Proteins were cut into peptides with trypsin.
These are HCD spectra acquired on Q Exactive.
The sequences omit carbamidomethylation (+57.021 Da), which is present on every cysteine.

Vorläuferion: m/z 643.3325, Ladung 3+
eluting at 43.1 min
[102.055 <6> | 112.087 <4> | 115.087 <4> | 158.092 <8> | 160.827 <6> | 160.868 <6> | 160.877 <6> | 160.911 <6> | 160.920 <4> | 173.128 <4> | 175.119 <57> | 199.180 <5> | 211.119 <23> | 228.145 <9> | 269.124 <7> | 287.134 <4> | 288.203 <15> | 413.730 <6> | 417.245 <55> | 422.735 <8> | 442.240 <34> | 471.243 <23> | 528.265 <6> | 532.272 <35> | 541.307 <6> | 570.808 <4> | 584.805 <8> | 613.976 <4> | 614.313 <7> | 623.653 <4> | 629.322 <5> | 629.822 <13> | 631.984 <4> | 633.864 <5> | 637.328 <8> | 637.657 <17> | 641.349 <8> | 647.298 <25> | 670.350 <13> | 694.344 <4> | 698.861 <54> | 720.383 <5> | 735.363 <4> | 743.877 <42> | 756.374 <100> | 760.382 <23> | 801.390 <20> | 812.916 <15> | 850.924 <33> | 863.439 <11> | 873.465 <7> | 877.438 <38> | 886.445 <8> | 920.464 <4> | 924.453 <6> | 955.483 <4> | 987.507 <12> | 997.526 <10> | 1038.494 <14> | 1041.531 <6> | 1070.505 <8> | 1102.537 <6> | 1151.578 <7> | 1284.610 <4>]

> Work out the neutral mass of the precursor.
The m/z less the proton mass (1.00728), all multiplied by 3, is 1926.976 Da.

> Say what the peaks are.
175.119  y1 +R
417.245  y3 +LQ(+0.98)
532.272  y4 +D
647.298  y5 +D
760.382  y6 +L
873.465  y7 +L
987.507  y8 +N
1102.537  y9 +D
629.822  y10²⁺ +R
694.344  y11²⁺ +E
743.877  y12²⁺ +V
801.390  y13²⁺ +D
850.924  y14²⁺ +V
228.145  b2 +AR
442.240  b4 +VD
541.307  b5 +V
670.350  b6 +E
413.730  b7²⁺ +R
471.243  b8²⁺ +D
528.265  b9²⁺ +N
584.805  b10²⁺ +L
641.349  b11²⁺ +L
698.861  b12²⁺ +D
756.374  b13²⁺ +D
812.916  b14²⁺ +L
877.438  b15²⁺ +Q(+0.98)
158.092  y1-NH3
287.134  y2-NH3
735.363  y12-NH3²⁺
920.464  y15-NH3²⁺
211.119  b2-NH3
924.453  b8-NH3
1038.494  b9-NH3
1151.578  b10-NH3
637.328  precursor-H2O³⁺
637.657  precursor-NH3³⁺
102.055  E immonium
112.087  R-NH3 immonium

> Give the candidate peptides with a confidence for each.
ARVDVERDNLLDDLQ(+0.98)R
Reliability: firm, 99%

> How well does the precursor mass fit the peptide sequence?
The expected m/z is 643.3326, making the error -0.1 ppm.

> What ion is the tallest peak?
The identity of the m/z 756.374 peak is b13²⁺: the first 13 residues (ARVDVERDNLLDD), charge 2+.

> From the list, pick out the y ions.
y1, y3, y4, y5, y6, y7, y8, y9, y10, y11, y12, y13 and y14.